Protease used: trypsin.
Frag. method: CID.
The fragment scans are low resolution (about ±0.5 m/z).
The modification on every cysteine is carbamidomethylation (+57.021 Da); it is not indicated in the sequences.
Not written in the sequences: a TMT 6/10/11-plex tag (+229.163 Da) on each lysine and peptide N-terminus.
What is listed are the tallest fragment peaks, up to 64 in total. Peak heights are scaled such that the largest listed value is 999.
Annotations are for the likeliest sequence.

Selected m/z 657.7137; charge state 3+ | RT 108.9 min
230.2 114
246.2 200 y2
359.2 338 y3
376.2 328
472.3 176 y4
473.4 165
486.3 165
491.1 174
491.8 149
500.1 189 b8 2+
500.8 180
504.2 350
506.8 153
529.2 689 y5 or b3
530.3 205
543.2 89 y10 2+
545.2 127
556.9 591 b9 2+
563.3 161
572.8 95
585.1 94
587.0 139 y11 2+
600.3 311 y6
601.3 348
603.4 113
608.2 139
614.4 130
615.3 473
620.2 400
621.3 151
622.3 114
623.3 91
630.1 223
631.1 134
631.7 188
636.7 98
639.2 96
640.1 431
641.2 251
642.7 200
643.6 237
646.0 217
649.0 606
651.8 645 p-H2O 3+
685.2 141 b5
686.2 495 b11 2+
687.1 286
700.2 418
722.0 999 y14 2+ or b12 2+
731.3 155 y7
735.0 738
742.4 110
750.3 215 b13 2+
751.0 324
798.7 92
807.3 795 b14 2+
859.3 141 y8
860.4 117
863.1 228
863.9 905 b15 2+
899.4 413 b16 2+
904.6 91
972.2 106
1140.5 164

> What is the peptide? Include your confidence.
1) VAEGVNSLLQMAGLLAR	99%

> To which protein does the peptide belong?
Replication factor C subunit 2 (Rfc2, Q9WUK4), residues 322 to 338.

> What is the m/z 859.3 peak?
It is y8 at m/z 859.3: the last 8 residues (QMAGLLAR), charge 1+.